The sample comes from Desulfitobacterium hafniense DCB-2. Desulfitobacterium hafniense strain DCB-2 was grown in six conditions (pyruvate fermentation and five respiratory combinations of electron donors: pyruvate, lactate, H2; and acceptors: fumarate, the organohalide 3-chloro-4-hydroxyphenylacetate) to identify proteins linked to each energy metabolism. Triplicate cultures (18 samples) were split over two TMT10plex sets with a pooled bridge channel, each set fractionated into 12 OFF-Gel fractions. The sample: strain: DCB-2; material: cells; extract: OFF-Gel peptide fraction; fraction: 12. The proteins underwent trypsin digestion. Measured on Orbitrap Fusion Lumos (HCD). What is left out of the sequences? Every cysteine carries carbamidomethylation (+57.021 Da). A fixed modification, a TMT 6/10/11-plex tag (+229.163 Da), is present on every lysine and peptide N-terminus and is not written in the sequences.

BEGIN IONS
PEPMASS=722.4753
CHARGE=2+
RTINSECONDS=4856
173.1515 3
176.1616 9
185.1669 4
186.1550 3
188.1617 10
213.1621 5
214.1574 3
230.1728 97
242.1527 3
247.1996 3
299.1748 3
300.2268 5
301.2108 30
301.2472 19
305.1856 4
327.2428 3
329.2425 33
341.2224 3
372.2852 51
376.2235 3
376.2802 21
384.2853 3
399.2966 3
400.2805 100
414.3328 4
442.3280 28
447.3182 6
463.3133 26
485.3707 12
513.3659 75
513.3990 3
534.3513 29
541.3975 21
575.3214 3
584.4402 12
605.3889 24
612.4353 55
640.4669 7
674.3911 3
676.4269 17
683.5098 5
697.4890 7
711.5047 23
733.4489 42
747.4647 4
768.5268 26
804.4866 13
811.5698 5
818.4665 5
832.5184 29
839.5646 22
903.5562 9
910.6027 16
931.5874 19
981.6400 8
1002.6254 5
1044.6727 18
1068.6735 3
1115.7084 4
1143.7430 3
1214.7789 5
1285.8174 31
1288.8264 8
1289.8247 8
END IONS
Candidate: VIVVGAAASKA
Estimated confidence: 0.99
Other contenders: none in contention
Modifications: only the fixed ones
Formula: C60[13C]8H120N14[15N]2O17
Monoisotopic mass: 1442.9226 Da
Precursor error: +9.3 ppm
Share of listed intensity explained: 38%
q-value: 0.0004
From protein: Putative cell wall binding repeat 2-containing protein (Dhaf_4483, B8FWI6)
Peptide ends: one end was not made by the enzyme
Residues whose order the peaks leave open: K10-A11
Peaks accounted for: [(230.17, "tag ion"), (329.24, "b1"), (534.35, "y3"), (442.33, "b2"), (768.53, "b6"), (605.39, "y4"), (839.56, "b7"), (541.40, "b3"), (301.25, "a1"), (676.43, "y5"), (910.60, "b8"), (804.49, "y7"), (903.56, "y8"), (697.49, "b5"), (640.47, "b4"), (447.32, "y2"), (1002.63, "y9"), (811.57, "a7"), (1115.71, "y10"), (747.46, "y6"), (414.33, "a2"), (299.17, "int. VGAA"), (513.40, "a3")]